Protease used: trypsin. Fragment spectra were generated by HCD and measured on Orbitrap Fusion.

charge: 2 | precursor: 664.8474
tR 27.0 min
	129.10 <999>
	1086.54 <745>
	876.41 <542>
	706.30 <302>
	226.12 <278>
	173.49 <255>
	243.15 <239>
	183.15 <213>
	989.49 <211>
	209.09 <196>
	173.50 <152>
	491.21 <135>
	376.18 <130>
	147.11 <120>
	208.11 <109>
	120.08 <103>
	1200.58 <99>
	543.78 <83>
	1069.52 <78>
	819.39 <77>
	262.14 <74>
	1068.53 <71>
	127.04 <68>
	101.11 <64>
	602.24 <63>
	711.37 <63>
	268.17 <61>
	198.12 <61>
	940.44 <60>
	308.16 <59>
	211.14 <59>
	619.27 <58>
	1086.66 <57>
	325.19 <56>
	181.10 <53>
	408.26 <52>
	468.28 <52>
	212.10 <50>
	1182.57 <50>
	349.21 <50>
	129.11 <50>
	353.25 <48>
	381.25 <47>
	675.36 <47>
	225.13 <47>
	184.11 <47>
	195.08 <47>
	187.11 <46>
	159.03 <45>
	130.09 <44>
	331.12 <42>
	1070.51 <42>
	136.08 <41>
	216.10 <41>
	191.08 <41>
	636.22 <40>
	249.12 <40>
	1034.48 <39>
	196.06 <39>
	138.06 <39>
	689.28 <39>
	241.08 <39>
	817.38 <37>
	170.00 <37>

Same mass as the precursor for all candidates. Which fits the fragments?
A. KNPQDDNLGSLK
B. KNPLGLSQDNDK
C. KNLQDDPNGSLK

Choice B (KNPLGLSQDNDK). b and y ions that find a matching peak: 7 for A, 14 for B and 6 for C.

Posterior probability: 0.99
Interpreted peaks:
  101.11 a1
  129.10 y1-H2O
  130.09 y1-NH3
  147.11 y1
  183.15 int(PL-CO)
  184.11 int(NP-CO)
  211.14 int(PL)
  212.10 int(NP)
  216.10 int(SQ)
  225.13 b2-H2O
  226.12 b2-NH3
  243.15 b2
  262.14 y2
  268.17 int(PLG)
  325.19 int(NPL)
  331.12 int(SQD)
  376.18 y3
  381.25 int(PLGL)
  468.28 int(PLGLS)
  491.21 y4
  543.78 y10²⁺
  602.24 y5-NH3
  619.27 y5
  689.28 y6-NH3
  706.30 y6
  819.39 y7
  876.41 y8
  989.49 y9
  1068.53 y10-H2O
  1069.52 y10-NH3
  1086.54 y10
  1182.57 b11
  1200.58 y11